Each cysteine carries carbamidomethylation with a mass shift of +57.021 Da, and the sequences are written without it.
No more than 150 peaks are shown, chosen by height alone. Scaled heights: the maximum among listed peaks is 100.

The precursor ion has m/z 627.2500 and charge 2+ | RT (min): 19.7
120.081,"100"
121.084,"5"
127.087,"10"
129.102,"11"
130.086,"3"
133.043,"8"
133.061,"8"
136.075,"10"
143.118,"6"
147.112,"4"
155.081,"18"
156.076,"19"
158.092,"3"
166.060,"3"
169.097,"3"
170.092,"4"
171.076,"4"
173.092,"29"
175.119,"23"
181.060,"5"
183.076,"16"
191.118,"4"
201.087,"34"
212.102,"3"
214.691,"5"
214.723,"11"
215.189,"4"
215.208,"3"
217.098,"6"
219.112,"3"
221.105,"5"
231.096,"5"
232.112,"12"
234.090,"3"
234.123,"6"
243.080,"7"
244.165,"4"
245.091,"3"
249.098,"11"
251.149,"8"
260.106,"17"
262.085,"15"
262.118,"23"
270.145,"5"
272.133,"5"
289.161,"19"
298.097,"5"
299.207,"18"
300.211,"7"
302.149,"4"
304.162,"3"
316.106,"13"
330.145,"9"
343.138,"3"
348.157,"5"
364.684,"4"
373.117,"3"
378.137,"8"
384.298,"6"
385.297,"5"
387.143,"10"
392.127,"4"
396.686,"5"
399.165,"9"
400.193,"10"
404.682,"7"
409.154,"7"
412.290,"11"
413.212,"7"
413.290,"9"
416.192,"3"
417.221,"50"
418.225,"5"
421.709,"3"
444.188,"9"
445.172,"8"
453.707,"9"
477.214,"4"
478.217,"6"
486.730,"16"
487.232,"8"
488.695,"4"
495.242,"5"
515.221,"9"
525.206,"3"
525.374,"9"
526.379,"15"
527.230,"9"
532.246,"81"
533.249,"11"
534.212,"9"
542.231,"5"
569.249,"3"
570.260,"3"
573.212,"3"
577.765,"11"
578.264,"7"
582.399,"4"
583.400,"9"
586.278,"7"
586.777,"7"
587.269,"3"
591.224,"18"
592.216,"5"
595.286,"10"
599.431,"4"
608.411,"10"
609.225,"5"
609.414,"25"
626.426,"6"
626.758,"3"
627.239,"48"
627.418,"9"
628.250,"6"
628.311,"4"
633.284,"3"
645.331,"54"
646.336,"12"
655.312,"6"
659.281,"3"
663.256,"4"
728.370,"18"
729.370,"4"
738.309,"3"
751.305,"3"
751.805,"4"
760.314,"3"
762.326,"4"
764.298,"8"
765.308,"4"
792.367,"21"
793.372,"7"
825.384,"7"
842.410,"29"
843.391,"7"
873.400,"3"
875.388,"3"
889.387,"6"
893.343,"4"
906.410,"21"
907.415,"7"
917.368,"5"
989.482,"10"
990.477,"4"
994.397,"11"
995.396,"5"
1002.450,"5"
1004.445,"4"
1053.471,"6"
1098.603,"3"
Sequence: VCTETEFACH
Chance of being right: 99%
Modified residues: only the fixed ones | Formula: C51H76N14O19S2 | Monoisotopic mass: 1252.4853 Da | Share of listed intensity explained: 16% | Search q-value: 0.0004 | From protein: Basement membrane-specific heparan sulfate proteoglycan core protein (Hspg2, Q05793) | Protein positions: 198-207 | Taxon: Mus musculus | Precursor neutral mass: 1252.485 Da
Annotated peaks: y1+ at 156.08, y2+ at 316.11, y3+ at 387.14, y4+ at 534.21, y5+ at 663.26, y6+ at 764.30, y7+ at 893.34, y8+ at 994.40, b2+ at 260.11, y2-H2O+ at 298.10, y8-H2O++ at 488.70, a2+ at 232.11, immonium F at 120.08, immonium C(cam) at 133.04, immonium F 13C at 121.08, y8+ 13C at 995.40

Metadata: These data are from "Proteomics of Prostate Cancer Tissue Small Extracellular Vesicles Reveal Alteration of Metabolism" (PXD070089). Sample from Mus musculus. Conditions of this sample: material: prostate tissue small extracellular vesicles; extract: ultracentrifugation with iodixanol density cushion. Proteolytic enzyme: trypsin. MS2 spectra: HCD, acquired on Q Exactive HF.